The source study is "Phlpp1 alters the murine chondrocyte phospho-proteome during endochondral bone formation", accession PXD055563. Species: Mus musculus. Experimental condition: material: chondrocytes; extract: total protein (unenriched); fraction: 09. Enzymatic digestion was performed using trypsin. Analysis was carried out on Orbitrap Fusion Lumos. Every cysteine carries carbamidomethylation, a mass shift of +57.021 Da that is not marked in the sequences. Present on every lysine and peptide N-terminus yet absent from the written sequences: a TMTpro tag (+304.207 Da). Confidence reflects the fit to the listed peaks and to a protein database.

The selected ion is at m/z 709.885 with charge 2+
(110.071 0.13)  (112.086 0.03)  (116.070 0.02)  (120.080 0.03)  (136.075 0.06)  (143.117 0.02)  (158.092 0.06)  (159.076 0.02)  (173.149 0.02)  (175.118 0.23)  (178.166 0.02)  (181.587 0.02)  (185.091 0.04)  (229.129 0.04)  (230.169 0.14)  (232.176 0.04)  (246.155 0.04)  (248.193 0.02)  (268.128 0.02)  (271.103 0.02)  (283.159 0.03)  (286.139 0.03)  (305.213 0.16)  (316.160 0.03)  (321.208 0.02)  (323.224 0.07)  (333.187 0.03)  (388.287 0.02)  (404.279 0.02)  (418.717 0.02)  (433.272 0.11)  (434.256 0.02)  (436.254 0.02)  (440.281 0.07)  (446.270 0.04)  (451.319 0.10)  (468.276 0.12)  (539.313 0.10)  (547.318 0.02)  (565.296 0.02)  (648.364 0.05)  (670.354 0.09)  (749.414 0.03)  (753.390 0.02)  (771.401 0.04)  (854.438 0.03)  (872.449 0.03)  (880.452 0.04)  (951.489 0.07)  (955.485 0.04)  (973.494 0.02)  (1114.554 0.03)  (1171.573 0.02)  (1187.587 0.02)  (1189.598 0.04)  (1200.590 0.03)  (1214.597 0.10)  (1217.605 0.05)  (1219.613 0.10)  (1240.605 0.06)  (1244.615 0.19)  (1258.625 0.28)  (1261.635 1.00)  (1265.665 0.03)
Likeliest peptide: YAMTTTLSAR
Estimated confidence: confident, 99%
Modifications: only the fixed ones | Calculated mass: 1417.7560 Da | Explained intensity: 33% | Bond coverage: 9 of 9 | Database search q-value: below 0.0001 | Species: Mus musculus | Precursor neutral mass: 1417.755 Da | Residues the ladder does not order: none
Peaks accounted for: 175.118 -> y1, 305.213 -> cleaved tag, 468.276 -> b1, 539.313 -> b2, 670.354 -> b3, 440.281 -> a1, 951.489 -> y9, 136.075 -> imm(Y), 158.092 -> y1-17, 648.364 -> y6, 446.270 -> y4, 246.155 -> y2, 229.129 -> y2-17, 771.401 -> b4, 880.452 -> y8, 955.485 -> b6-18, 333.187 -> y3, 316.160 -> y3-17, 749.414 -> y7, 854.438 -> b5-18, 872.449 -> b5, 112.086 -> imm(R-17), 547.318 -> y5, 973.494 -> b6, 753.390 -> b4-18